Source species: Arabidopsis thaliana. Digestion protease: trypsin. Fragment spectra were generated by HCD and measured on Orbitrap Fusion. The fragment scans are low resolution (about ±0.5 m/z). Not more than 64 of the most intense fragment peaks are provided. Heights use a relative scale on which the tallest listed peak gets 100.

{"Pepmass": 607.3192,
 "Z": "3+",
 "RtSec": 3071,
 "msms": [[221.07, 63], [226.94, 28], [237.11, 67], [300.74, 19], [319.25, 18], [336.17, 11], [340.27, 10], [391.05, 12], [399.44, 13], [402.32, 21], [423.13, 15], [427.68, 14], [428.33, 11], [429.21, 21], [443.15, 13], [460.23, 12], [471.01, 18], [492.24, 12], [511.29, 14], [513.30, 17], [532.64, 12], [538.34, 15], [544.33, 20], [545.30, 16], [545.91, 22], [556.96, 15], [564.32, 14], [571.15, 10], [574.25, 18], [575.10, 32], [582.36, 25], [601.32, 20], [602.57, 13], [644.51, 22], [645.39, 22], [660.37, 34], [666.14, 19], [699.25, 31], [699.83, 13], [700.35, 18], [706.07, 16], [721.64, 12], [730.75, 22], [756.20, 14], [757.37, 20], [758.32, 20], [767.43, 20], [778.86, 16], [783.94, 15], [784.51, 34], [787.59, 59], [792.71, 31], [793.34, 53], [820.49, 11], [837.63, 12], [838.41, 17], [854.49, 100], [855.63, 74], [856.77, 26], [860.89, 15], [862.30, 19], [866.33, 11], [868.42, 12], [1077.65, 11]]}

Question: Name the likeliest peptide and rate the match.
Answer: VHWDADGGKPLLELNR
Probability correct: 99%

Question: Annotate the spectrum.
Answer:
237.11	b2
402.32	y3
423.13	b3
492.24	y8++
513.30	y4-H2O
538.34	b4
644.51	y5
645.39	b12++
699.25	y13++
757.37	y6
792.71	y14++
838.41	b8
854.49	y7
860.89	y15++

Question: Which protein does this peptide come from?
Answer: Probable methyltransferase PMT23 (At2g40280, Q9SIZ3), residues 279 to 294; the same sequence is also encoded elsewhere (other genes: 4).

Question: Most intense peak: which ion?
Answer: For m/z 854.49, the assignment is y7: the last 7 residues (PLLELNR), charge 1+.

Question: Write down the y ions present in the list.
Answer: y3, y5, y6, y7, y8, y13, y14 and y15.